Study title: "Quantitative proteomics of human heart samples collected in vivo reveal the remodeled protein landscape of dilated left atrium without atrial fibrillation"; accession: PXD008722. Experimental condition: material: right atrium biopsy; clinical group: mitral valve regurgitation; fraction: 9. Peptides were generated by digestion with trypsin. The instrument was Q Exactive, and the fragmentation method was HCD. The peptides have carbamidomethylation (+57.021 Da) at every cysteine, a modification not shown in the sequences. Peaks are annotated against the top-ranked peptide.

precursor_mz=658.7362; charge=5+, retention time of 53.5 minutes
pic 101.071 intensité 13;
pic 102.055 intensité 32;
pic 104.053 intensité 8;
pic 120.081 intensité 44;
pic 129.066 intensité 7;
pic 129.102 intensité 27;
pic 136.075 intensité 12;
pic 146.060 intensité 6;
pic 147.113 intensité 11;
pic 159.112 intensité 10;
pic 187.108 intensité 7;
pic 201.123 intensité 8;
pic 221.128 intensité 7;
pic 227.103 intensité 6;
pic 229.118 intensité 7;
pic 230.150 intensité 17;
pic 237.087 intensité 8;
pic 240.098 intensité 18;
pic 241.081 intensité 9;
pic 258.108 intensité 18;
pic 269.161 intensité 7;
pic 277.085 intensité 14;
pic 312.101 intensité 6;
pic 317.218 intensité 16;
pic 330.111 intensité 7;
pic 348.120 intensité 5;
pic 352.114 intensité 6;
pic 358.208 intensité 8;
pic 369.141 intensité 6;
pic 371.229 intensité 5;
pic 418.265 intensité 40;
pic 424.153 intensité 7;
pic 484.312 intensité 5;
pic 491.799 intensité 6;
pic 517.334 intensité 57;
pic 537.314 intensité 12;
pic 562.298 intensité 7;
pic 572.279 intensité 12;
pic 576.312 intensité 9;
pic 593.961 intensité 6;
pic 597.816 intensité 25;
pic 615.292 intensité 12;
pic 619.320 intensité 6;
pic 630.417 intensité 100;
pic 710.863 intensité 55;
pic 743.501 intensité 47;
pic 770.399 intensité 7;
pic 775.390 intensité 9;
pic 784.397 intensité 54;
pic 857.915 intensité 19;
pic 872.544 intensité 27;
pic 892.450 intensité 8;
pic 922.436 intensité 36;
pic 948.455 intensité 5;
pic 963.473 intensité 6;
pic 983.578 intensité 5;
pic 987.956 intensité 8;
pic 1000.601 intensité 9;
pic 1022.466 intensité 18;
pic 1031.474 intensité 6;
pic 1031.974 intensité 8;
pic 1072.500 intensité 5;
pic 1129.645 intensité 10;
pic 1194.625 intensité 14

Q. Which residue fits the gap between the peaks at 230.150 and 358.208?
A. Measured gap 128.058 versus residue mass 128.059: a match to glutamine (Q).

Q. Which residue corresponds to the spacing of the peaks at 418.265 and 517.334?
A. The spacing of 99.069 matches valine (V), whose residue mass is 99.068.

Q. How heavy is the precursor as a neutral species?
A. 3288.645 Da. Working: subtract the proton mass 1.00728 from the m/z, then multiply by 5.

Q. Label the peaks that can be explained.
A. imm(Q) = 101.071, imm(E) = 102.055, imm(M) = 104.053, imm(F) = 120.081, y1-H2O = 129.102, y1 = 147.113, y3(2+) = 159.112, internal SV = 187.108, y4-NH3(2+) = 201.123, internal PE = 227.103, internal VE = 229.118, b2 = 230.150, internal EQ-H2O = 240.098, internal EQ = 258.108, internal M(+15.99)E = 277.085, y3 = 317.218, internal EMS-H2O = 330.111, internal EMS = 348.120, b3 = 358.208, internal LVTG = 371.229, y4 = 418.265, internal EFM(+15.99) = 424.153, y9-H2O(2+) = 491.799, y5 = 517.334, b10(2+) = 562.298, b15(3+) = 572.279, b5 = 576.312, b11(2+) = 597.816, b16(3+) = 615.292, internal PIHAEA = 619.320, y6 = 630.417, b13(2+) = 710.863, y7 = 743.501, b14-H2O(2+) = 775.390, b14(2+) = 784.397, b15(2+) = 857.915, y8 = 872.544, b16(2+) = 922.436, y9-NH3 = 983.578, b17(2+) = 987.956, y9 = 1000.601, b18-H2O(2+) = 1022.466, b18(2+) = 1031.474, b18(2+) isotope = 1031.974, b19-NH3(2+) = 1072.500, y10 = 1129.645, b11 = 1194.625

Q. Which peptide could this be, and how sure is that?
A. TKQFAPIHAEAPEFM(+15.99)EMSVEQEILVTGIK (very strong, 98%)

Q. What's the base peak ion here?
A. The ion observed at m/z 630.417 is y6. It represents the last 6 residues (LVTGIK), charge 1+.